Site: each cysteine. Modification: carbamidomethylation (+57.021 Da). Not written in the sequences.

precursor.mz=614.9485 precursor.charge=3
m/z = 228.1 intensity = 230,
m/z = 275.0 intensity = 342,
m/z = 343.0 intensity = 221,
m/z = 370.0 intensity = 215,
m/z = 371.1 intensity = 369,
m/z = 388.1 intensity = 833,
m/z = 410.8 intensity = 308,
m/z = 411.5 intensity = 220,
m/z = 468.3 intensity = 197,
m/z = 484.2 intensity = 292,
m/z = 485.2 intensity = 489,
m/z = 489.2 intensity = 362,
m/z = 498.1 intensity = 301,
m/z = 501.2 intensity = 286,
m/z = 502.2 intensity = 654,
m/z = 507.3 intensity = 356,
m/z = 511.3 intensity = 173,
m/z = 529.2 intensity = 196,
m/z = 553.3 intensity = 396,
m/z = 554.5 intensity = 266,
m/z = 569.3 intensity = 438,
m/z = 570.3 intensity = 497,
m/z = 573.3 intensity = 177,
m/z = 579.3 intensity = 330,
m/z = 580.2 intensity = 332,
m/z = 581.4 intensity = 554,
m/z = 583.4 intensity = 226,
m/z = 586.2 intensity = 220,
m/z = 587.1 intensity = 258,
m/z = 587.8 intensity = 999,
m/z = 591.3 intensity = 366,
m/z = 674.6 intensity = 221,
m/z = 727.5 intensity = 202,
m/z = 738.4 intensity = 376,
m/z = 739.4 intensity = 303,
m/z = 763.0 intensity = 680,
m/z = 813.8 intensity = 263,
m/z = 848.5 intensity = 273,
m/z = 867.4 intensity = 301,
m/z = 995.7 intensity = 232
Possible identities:
- GQSVEM(ox)SIQEFGNSWK, 0.90
Formula: C79H119N21O28S
Monoisotopic mass: 1841.8254 Da
Intensity explained: 23%
Backbone bonds with an ion: 5 of 15
Measured neutral mass: 1841.824 Da
Peak annotations: 370.0 -> y6(2+) | 484.2 -> b5-NH3 | 498.1 -> y8(2+) | 501.2 -> b5 | 553.3 -> b10(2+) | 573.3 -> y5-H2O | 591.3 -> y5 | 727.5 -> y12-H2O(2+) | 738.4 -> y6 | 848.5 -> b8 | 867.4 -> y7

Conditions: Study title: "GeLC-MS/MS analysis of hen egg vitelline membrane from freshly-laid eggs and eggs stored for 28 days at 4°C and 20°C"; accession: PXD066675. The sample material stems from Gallus gallus. Sample details: strain: Lohmann Tradition laying hens; material: egg vitelline membrane; time: 0 days (freshly laid); treatment: none (freshly laid). Proteolysis: trypsin. Acquisition instrument: LTQ Orbitrap Velos. MS2 resolution: low (0.5 m/z tolerance).